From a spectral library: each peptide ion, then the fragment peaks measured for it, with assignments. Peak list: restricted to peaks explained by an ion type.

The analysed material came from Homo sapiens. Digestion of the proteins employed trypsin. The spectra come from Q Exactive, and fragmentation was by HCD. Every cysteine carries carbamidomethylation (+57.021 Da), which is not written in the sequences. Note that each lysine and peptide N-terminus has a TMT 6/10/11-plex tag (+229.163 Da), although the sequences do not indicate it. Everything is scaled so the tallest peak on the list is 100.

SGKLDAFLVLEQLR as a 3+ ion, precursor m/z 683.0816
120.081[10] = imm F, 158.092[11] = y1-NH3, 175.119[33] = y1,
230.170[36] = tag ion, 271.176[8] = y2-NH3, 317.202[5] = b1,
416.260[17] = y3, 480.299[100] = b5 2+, 515.818[21] = b6 2+,
545.305[6] = y4, 589.352[50] = b7 2+, 645.895[46] = b8 2+,
658.387[17] = y5, 695.428[21] = b9 2+, 751.968[10] = b10 2+,
757.456[18] = y6, 816.492[8] = b11 2+, 870.541[8] = y7,
1017.609[10] = y8, 1088.645[40] = y9, 1203.668[7] = y10
Confidence in the match: high, 99%

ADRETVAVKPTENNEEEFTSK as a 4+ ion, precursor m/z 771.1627
120.081[31] = imm F, 230.170[61] = tag ion, 376.275[46] = y1,
416.234[15] = b2, 463.307[98] = y2, 564.355[100] = y3,
586.004[12] = b12 3+, 586.338[14] = b12 3+ 13C, 624.018[27] = b13 3+,
662.033[45] = b14 3+, 705.047[40] = b15 3+, 706.421[21] = b9-NH3 2+,
711.423[61] = y4, 714.931[50] = b9 2+, 748.059[40] = b16 3+,
766.906[22] = p-NH3 4+, 767.156[23] = p-NH3 4+ 13C, 785.400[17] = b5-NH3,
791.075[48] = b17 3+, 822.456[12] = y5-H2O, 840.468[42] = y5,
935.526[10] = b13 2+, 969.505[24] = y6, 992.541[16] = b14 2+,
1057.059[10] = b15 2+, 1071.603[10] = b8, 1121.588[16] = b16 2+,
1186.116[15] = b17 2+
Confidence in the match: high, 99%

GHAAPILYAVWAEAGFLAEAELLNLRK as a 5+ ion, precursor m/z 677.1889
120.081[45] = imm F, 136.076[14] = imm Y, 159.092[71] = imm W,
173.092[9] = int. AE-CO, 201.087[22] = int. AE, 230.170[19] = tag ion,
258.124[9] = int. WA, 283.666[20] = b4 2+, 324.229[10] = int. PIL,
332.193[23] = b5 2+, 376.276[16] = y1, 387.167[10] = int. WAE,
388.735[74] = b6 2+, 424.251[15] = b2, 445.277[100] = b7 2+,
493.340[16] = y6 2+, 495.288[21] = b3, 526.809[73] = b8 2+,
557.862[12] = y7 2+, 562.328[95] = b9 2+, 566.326[84] = b4,
593.380[33] = y8 2+, 611.862[24] = b10 2+, 657.902[38] = y9 2+,
693.421[81] = y10 2+, 704.902[11] = b11 2+, 742.479[11] = y4-NH3,
749.963[34] = y11 2+, 776.464[16] = b6, 823.498[13] = y12 2+,
852.008[30] = y13 2+, 887.526[13] = y14 2+, 889.548[22] = b7,
1123.649[13] = b9, 1222.717[14] = b10, 1385.834[10] = y10
Confidence in the match: high, 99%

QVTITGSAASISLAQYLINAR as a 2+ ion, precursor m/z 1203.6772
175.119[9] = y1, 230.170[44] = tag ion, 330.234[33] = a1,
343.172[6] = y3-NH3, 358.229[100] = b1, 360.199[5] = y3,
429.303[16] = a2, 457.297[52] = b2, 473.284[6] = y4,
540.335[17] = b3-H2O, 558.345[65] = b3, 643.436[6] = a4,
653.419[7] = b4-H2O, 671.429[28] = b4, 749.431[5] = y6,
772.475[19] = b5, 916.534[12] = b7, 987.567[5] = b8,
1058.608[10] = b9, 1127.629[5] = b10-H2O, 1145.637[7] = b10,
1148.645[11] = y10, 1195.169[7] = p-NH3 2+, 1348.752[9] = y12,
1349.751[11] = y12 13C, 1419.800[7] = y13, 1490.822[10] = y14,
1577.860[6] = y15, 1578.871[7] = y15 13C, 1634.888[18] = y16,
1635.887[21] = y16 13C, 1735.936[26] = y17, 1849.007[10] = y18,
1950.077[18] = y19, 2049.143[12] = y20
Confidence in the match: high, 99%